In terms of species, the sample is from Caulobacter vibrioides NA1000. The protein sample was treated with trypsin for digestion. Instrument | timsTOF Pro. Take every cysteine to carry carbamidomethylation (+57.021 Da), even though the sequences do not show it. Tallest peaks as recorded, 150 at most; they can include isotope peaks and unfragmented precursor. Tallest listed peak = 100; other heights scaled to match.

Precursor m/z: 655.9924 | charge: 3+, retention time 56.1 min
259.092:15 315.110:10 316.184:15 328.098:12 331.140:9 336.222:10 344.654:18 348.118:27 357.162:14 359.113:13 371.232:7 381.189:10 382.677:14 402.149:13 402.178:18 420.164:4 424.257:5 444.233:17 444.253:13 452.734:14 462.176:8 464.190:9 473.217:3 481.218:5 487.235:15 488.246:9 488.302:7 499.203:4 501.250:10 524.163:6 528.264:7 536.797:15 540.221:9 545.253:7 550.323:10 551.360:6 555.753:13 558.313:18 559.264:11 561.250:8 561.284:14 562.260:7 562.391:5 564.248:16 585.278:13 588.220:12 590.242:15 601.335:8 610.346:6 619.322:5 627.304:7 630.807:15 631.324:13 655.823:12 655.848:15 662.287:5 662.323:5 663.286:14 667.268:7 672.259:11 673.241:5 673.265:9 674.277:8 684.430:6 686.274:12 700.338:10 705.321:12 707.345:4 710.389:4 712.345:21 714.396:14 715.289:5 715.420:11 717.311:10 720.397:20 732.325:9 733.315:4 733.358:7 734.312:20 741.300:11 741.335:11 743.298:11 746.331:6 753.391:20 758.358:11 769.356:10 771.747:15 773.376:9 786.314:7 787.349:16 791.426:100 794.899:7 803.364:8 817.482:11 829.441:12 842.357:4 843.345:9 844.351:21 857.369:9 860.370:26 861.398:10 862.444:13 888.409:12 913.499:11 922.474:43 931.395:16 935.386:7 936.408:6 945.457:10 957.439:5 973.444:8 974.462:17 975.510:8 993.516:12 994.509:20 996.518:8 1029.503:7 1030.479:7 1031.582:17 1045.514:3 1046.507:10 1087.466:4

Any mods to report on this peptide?
No, there is none to report.

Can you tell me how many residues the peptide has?
The peptide is 19 residues long.

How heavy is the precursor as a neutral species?
First m/z − 1.00728, then × 3: 1964.955 Da.

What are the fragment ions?
y4 488.302 | y6 +TM 720.397 | y7 +A 791.426 | y8 +M 922.474 | y9 +A 993.516 | b3 +IGC 331.140 | b4 +M 462.176 | b5 +V 561.250 | b7 +NG 732.325 | b8 +A 803.364 | b9 +G 860.370 | b10 +L 973.444 | y5-H2O 601.335 | y8-H2O²⁺ 452.734 | y9-H2O 975.510 | y9-H2O²⁺ 488.246 | b7-NH3 715.289 | b8-NH3 786.314 | b9-H2O 842.357 | b9-NH3 843.345 | a10 945.457 | TMD internal 348.118 | MVNG internal 402.178

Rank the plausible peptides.
* IGCMVNGAGLAMATMDIIK, 99%

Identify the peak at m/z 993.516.
m/z 993.516 is y9: the last 9 residues (AMATMDIIK), charge 1+.

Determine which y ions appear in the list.
y4, y6, y7, y8 and y9.

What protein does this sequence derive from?
Succinate--CoA ligase [ADP-forming] subunit beta (sucC, B8GYZ1), residues 269 to 287.